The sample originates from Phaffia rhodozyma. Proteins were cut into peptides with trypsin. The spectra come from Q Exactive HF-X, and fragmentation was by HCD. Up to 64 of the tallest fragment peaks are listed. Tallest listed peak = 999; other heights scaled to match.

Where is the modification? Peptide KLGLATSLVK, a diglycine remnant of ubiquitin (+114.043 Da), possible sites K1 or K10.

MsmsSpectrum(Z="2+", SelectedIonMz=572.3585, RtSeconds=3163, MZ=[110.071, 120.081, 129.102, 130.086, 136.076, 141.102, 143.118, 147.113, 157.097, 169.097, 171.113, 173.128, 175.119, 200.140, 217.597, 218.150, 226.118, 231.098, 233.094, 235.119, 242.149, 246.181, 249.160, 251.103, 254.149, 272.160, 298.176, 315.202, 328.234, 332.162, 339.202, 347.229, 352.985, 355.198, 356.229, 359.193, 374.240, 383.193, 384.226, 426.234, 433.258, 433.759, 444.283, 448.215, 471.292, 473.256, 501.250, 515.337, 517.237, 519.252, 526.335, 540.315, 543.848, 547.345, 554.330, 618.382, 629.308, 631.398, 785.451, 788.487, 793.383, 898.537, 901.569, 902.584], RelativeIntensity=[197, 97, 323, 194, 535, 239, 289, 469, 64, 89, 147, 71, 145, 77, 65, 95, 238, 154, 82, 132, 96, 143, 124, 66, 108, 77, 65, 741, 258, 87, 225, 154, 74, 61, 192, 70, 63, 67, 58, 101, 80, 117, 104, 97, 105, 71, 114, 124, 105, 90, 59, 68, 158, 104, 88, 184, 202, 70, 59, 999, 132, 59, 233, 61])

K1 is the modified position, so the peptide reads K[GG]LGLATSLVK. Localization to K1 is in line with y1+ at 147.113, y8+ at 788.487 and y9+ at 901.569; localization to K10 is not.

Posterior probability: 99%
What each peak is: {"147.113": "y1+", "246.181": "y2+", "547.345": "y5+", "618.382": "y6+", "788.487": "y8+", "901.569": "y9+", "356.229": "b2+", "526.335": "b4+", "785.451": "b7+", "898.537": "b8+", "129.102": "y1-H2O+", "130.086": "y1-NH3+", "339.202": "b2-NH3+", "384.226": "b7-H2O++", "328.234": "a2+", "242.149": "internal GLA"}